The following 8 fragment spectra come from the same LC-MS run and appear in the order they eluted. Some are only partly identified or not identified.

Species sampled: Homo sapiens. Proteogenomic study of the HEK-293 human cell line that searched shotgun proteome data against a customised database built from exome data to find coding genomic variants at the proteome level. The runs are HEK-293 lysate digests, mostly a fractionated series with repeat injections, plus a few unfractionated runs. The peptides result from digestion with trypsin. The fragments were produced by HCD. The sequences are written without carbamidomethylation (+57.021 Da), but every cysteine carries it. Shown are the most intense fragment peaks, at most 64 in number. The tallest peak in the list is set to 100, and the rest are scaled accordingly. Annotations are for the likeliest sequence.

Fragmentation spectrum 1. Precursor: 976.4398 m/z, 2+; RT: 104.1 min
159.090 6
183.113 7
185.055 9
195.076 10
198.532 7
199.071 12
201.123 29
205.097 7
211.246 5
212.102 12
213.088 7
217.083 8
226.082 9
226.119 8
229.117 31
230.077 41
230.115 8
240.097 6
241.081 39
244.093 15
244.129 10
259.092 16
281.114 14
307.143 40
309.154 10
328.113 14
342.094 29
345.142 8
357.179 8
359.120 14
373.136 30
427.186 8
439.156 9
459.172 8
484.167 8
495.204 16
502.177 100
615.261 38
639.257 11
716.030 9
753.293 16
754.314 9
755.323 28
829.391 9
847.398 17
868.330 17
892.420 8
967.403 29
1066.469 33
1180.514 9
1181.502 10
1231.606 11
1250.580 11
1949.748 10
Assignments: 307.143 is y2 +CK, 495.204 is y4 +GM, 639.257 is y6 +GS, 753.293 is y7 +N, 868.330 is y8 +D, 967.403 is y9 +V, 1066.469 is y10 +V, 1250.580 is y12 +AL, 847.398 is y16++, 259.092 is b2 +(ac)-TD, 373.136 is b3 +N, 502.177 is b4 +E, 615.261 is b5 +L, 241.081 is b2-H2O, 484.167 is b4-H2O, 755.323 is b7-H2O, 345.142 is a3, 183.113 is internal-LS-H2O, 201.123 is internal-LS, 226.082 is internal-NE-H2O, 230.077 is internal-DN, 244.093 is internal-NE, 359.120 is internal-DNE
ID: (ac)-TDNELSALVVDNGSGMCK
Certainty: 0.99
Explained intensity: 64%

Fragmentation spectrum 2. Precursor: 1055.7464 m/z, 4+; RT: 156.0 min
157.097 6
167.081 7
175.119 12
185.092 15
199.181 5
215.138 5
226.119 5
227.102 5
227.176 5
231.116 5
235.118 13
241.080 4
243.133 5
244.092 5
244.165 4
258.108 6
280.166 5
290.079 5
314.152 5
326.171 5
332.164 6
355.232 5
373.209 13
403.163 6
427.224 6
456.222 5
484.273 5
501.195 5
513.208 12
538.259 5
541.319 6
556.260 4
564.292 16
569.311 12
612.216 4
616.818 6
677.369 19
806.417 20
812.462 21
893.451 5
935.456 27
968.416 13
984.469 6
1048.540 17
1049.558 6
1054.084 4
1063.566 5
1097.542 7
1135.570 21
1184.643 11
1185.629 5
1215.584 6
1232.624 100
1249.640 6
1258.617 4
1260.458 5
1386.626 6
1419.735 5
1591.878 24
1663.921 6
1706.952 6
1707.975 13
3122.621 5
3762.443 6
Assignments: 175.119 is y1 +R, 564.292 is y4 +NQF, 677.369 is y5 +L, 806.417 is y6 +E, 935.456 is y7 +E, 1048.540 is y8 +L, 1135.570 is y9 +S, 1232.624 is y10 +P, 616.818 is y10++, 227.176 is b2 +LL, 355.232 is b3 +Q, 484.273 is b4 +E, 984.469 is b8, 1097.542 is b9 +L, 1386.626 is b11 +CE, 1215.584 is y10-NH3, 199.181 is a2, 157.097 is internal-PS-CO, 167.081 is internal-PS-H2O, 185.092 is internal-PS, 215.138 is internal-EL-CO, 235.118 is internal-PH, 243.133 is internal-EL, 244.092 is internal-QD, 258.108 is internal-QE, 290.079 is internal-CE, 403.163 is internal-ELC, 501.195 is internal-QEQD, 513.208 is internal-PHYD, 556.260 is internal-PSLEE
ID: LLQEQDQELCEILCMPHYDIDSASVPSLEELNQFR
Certainty: 0.90
Explained intensity: 61%

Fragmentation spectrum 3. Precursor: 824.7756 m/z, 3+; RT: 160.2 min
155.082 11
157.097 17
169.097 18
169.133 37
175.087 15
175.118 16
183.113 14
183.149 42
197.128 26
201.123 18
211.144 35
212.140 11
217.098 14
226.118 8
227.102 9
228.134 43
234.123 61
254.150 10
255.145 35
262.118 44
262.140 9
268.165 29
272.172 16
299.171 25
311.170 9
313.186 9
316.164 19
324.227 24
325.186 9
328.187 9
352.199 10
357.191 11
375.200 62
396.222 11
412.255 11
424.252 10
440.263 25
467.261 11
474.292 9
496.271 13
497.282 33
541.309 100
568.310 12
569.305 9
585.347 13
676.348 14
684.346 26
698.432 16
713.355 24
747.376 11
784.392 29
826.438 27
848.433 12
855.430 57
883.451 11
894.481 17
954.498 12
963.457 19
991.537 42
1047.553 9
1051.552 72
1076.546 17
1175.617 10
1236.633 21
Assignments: 175.118 is y1 +R, 272.172 is y2 +P, 440.263 is y4 +PA, 541.309 is y5 +T, 713.355 is y7 +GD, 784.392 is y8 +A, 855.430 is y9 +A, 954.498 is y10 +V, 1051.552 is y11 +P, 1236.633 is y13 +GQ, 262.118 is b2 +NF, 375.200 is b3 +L, 255.145 is y2-NH3, 991.537 is y19-H2O++, 357.191 is b3-H2O, 568.310 is b5-NH3, 234.123 is a2, 169.097 is internal-PA, 169.133 is internal-PV-CO, 183.149 is internal-LP-CO, 197.128 is internal-PV, 211.144 is internal-LP, 226.118 is internal-QP, 228.134 is internal-NL, 268.165 is internal-PVA, 299.171 is internal-VAAG, 324.227 is internal-LPI, 325.186 is internal-QPV, 396.222 is internal-QPVA
ID: NFLPILFNLYGQPVAAGDTPAPR as its M+1 isotope
Certainty: 0.90
Explained intensity: 66%

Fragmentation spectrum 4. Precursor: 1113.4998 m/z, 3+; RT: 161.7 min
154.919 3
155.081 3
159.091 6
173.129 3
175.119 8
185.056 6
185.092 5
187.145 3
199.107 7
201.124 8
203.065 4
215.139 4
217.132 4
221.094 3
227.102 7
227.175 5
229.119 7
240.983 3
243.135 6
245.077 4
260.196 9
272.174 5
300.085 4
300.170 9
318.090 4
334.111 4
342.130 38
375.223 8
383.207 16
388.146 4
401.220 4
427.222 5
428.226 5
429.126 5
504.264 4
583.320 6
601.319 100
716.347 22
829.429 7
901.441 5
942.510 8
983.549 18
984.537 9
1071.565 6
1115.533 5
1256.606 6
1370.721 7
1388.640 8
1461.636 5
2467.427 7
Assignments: 260.196 is y2 +LK, 375.223 is y3 +D, 504.264 is y4 +E, 601.319 is y5 +P, 716.347 is y6 +D, 829.429 is y7 +L, 942.510 is y8 +L, 1071.565 is y9 +E, 1388.640 is y12 +DSD, 300.170 is b2 +LW, 401.220 is b3 +T, 901.441 is b8, 383.207 is b3-H2O, 583.320 is b5-H2O, 272.174 is a2, 173.129 is internal-LS-CO, 185.056 is internal-DS-H2O, 187.145 is internal-TL-CO, 199.107 is internal-PE-CO, 201.124 is internal-LS, 203.065 is internal-DS, 215.139 is internal-TL, 227.102 is internal-PE, 227.175 is internal-LI, 229.119 is internal-DL, 243.135 is internal-EL, 245.077 is internal-ED, 342.130 is internal-DPE, 388.146 is internal-SAND, 159.091 is W immonium
ID: LWTLSANDMEDDSMDLIDSDELLDPEDLK
Certainty: 0.90
Explained intensity: 74%

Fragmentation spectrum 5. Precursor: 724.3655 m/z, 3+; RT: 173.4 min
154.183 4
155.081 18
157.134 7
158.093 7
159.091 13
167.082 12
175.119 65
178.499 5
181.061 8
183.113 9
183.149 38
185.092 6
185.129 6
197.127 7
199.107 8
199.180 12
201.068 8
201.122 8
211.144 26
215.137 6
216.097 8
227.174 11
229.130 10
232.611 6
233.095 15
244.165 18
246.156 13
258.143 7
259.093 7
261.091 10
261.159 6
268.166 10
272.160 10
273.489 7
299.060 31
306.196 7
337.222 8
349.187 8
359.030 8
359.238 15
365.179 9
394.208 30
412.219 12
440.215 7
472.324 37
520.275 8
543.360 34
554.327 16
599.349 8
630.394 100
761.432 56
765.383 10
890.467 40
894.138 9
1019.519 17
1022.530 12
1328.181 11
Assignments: 175.119 is y1 +R, 246.156 is y2 +A, 359.238 is y3 +L, 472.324 is y4 +L, 543.360 is y5 +A, 630.394 is y6 +S, 761.432 is y7 +M, 890.467 is y8 +E, 1019.519 is y9 +E, 440.215 is b5, 158.093 is y1-NH3, 229.130 is y2-NH3, 412.219 is a5, 155.081 is internal-GP, 157.134 is internal-AL-CO, 183.149 is internal-PL-CO, 185.129 is internal-AL, 199.180 is internal-LL-CO, 211.144 is internal-PL, 227.174 is internal-LL, 233.095 is internal-ME-CO, 258.143 is internal-SGL, 259.093 is internal-EE, 261.091 is internal-ME, 268.166 is internal-GPL, 272.160 is internal-SAL
ID: GN(deam)GPLPLGGSGLMEEMSALLAR
Certainty: 0.90
Explained intensity: 66%

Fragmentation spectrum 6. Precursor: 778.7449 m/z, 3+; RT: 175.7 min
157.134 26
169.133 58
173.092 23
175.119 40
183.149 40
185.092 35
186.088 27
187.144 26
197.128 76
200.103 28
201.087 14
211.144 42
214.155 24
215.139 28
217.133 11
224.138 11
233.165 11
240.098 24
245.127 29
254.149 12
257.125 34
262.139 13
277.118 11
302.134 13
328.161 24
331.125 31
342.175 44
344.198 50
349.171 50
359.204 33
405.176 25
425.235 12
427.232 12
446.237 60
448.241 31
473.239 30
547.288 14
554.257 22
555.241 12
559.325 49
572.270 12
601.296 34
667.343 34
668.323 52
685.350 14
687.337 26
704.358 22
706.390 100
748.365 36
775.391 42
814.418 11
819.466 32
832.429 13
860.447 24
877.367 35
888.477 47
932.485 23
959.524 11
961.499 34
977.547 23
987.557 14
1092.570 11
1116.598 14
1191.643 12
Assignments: 175.119 is y1 +R, 359.204 is y3 +PS, 446.237 is y4 +S, 559.325 is y5 +L, 706.390 is y6 +F, 819.466 is y7 +L, 977.547 is y9 +GT, 1092.570 is y10 +D, 1191.643 is y11 +V, 932.485 is b8, 245.127 is y2-NH3, 342.175 is y3-NH3, 959.524 is y9-H2O, 157.134 is a2, 344.198 is internal-PVF, 405.176 is internal-FEQ, 473.239 is internal-PVFE, 601.296 is internal-PVFEQ, 748.365 is internal-PVFEQF
ID: ALPVFEQFPLVDGTLFLSPSR as its M+1 isotope
Certainty: 0.75
Alternatives: ALPVFEQ(deam)FPLVDGTLFLSPSR (0.15)
The extra dalton could be deamidation or an isotope peak.
Probable co-eluting peptide: QITDNIFLTTAEVIAQQVSDK/3 at m/z 778.74, with 262.139 is y2, 349.171 is y3, 448.241 is y4, 572.270 is b5, 685.350 is b6, 704.358 is y6, 775.391 is y7, 888.477 is y8, 1116.598 is y10

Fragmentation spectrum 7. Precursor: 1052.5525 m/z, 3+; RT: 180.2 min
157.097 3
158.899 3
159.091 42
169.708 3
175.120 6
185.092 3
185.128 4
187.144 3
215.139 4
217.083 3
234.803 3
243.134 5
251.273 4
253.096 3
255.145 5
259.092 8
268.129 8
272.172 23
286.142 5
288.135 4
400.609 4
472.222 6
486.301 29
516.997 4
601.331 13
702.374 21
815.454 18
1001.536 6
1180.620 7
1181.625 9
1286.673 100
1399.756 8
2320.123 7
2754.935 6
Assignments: 175.120 is y1 +R, 272.172 is y2 +P, 486.301 is y4 +TI, 601.331 is y5 +D, 702.374 is y6 +T, 815.454 is y7 +I, 1001.536 is y8 +W, 1286.673 is y11 +PST, 1399.756 is y12 +L, 185.128 is b2 +LA, 255.145 is y2-NH3, 1180.620 is b12-H2O, 1181.625 is b12-NH3, 157.097 is internal-VG, 185.092 is internal-PS, 187.144 is internal-LT-CO, 215.139 is internal-LT, 217.083 is internal-TD, 243.134 is internal-EL, 259.092 is internal-EE, 288.135 is internal-TW, 159.091 is W immonium
ID: LAVGELTENGLTLEEWLPSTWITDTIPR as its M+1 isotope
Certainty: 0.90
Explained intensity: 85%

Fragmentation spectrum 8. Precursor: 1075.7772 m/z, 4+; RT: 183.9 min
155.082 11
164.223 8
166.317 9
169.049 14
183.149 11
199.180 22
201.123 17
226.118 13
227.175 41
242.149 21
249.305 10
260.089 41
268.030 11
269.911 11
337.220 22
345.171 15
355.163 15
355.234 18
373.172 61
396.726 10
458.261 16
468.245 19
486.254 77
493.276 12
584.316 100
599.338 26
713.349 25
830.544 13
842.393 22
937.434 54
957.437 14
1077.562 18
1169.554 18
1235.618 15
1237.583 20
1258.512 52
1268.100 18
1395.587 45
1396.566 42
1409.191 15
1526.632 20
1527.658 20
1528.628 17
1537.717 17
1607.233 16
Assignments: 584.316 is y5, 713.349 is y6 +E, 842.393 is y7 +E, 957.437 is y8 +D, 1258.512 is y11 +GDE, 1395.587 is y12 +H, 1526.632 is y13 +M, 1268.100 is y22++, 227.175 is b2 +LI, 486.254 is b5 +SGD, 599.338 is b6 +I, 468.245 is b5-H2O, 199.180 is a2, 458.261 is a5, 155.082 is internal-PG, 201.123 is internal-IS, 226.118 is internal-PQ, 242.149 is internal-LQ, 260.089 is internal-SGD, 355.234 is internal-ILQ, 373.172 is internal-ISGD, 493.276 is internal-PGPLQ
ID: LISGDIPGPLQGSGQDMVSILQLVQNLMHGDEDEEPQSPR
Certainty: 0.90
Explained intensity: 63%